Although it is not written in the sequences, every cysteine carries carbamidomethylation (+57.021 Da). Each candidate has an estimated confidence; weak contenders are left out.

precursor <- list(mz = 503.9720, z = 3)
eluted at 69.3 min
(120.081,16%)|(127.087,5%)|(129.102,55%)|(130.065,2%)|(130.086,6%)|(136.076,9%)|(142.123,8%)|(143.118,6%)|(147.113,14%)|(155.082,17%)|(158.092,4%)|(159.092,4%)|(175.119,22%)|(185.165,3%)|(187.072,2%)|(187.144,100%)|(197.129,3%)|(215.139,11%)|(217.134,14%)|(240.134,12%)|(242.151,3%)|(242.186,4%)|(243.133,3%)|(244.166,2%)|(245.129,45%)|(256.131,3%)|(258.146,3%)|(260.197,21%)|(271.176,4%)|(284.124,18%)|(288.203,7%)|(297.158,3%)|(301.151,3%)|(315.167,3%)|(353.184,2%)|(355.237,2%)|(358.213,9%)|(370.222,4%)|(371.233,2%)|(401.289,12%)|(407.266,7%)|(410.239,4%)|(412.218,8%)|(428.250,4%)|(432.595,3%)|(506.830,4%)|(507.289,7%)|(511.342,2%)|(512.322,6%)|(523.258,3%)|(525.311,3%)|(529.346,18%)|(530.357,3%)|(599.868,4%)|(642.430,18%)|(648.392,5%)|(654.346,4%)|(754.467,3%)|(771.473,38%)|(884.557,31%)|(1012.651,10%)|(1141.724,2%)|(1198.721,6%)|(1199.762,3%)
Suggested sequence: TIPGEKIEIQLLR
Estimated confidence: 99%
Modified residues: none
Formula: C68H120N18O20
Matched intensity: 61%
Cleavages seen: 10 of 12
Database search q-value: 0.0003
Protein: Pallilysin beta barrel domain-containing protein (TDE_0840, Q73PF9)
Location: 246-258
Precursor neutral mass: 1508.894 Da
Order not fixed by the main ion series: T1-I2, G4-E5
Marked peaks:
- a2, 187.144
- y6, 771.473
- y7, 884.557
- y1, 175.119
- internal-PGE, 284.124
- y5, 642.430
- y4, 529.346
- internal-PG, 155.082
- internal-EK-H2O, 240.134
- y3, 401.289
- b2, 215.139
- y8, 1012.651
- internal-PGEK, 412.218
- y2, 288.203
- y10, 1198.721
- y4-NH3, 512.322
- internal-PG-CO, 127.087
- y11++, 648.392
- y1-NH3, 158.092
- y8++, 506.830
- y2-NH3, 271.176
- internal-GEKI, 428.250
- b7++, 370.222
- internal-PGEKIE, 654.346
- y10++, 599.868
- internal-KI, 242.186
- y11+++, 432.595
- internal-IE, 243.133
- internal-EK, 258.146
- internal-IQ, 242.151
- b2-H2O, 197.129
- internal-GEK-H2O, 297.158
- internal-GEK, 315.167
- internal-IQL, 355.237
- internal-GE, 187.072

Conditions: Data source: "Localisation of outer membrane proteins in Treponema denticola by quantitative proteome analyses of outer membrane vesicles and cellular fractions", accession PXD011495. Sample from Treponema denticola ATCC 35405. Conditions of this sample: strain: ATCC 35405. Peptides were produced with trypsin as the protease. Note that the data were acquired on Q Exactive with HCD fragmentation.